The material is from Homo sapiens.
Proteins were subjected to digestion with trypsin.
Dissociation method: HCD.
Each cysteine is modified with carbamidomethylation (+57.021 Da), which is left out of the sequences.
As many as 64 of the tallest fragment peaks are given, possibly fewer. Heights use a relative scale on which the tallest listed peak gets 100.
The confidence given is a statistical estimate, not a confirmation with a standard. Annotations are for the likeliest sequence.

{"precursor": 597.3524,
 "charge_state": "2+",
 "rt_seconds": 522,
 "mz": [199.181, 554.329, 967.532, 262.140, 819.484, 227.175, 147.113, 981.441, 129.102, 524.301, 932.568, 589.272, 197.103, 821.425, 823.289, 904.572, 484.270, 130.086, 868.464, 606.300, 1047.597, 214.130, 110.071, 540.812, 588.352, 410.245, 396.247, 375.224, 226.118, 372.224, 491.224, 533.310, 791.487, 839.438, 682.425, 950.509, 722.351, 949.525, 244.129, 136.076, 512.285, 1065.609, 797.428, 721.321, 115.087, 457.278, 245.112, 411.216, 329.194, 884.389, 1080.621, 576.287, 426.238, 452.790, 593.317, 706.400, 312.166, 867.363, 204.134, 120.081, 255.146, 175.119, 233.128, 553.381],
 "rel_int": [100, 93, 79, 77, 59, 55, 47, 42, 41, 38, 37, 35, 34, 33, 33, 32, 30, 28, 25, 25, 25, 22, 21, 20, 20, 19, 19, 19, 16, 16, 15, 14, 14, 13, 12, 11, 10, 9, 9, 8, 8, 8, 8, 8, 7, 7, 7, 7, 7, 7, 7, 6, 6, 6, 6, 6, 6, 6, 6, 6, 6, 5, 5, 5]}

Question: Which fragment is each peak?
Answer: 147.113: y1 | 262.140: y2 | 375.224: y3 | 512.285: y4 | 797.428: y6 | 868.464: y7 | 967.532: y8 | 484.270: y8++ | 1080.621: y9 | 540.812: y9++ | 227.175: b2 | 553.381: b5 | 682.425: b6 | 819.484: b7 | 410.245: b7++ | 932.568: b8 | 1047.597: b9 | 524.301: b9++ | 129.102: y1-H2O | 130.086: y1-NH3 | 244.129: y2-H2O | 245.112: y2-NH3 | 949.525: y8-H2O | 950.509: y8-NH3 | 199.181: a2 | 791.487: a7 | 904.572: a8 | 588.352: precursor-H2O++ | 110.071: immonium H

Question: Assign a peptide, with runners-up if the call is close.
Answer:
1. LIVAREHIDK (99%)

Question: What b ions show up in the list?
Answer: b2, b5, b6, b7, b8 and b9.

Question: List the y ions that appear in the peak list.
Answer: y1, y2, y3, y4, y6, y7, y8 and y9.

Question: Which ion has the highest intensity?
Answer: For m/z 199.181, the assignment is a2: the first 2 residues (LI), charge 1+, minus CO.

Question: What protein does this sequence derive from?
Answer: Medium-chain specific acyl-CoA dehydrogenase, mitochondrial (ACADM, P11310), residues 409 to 418.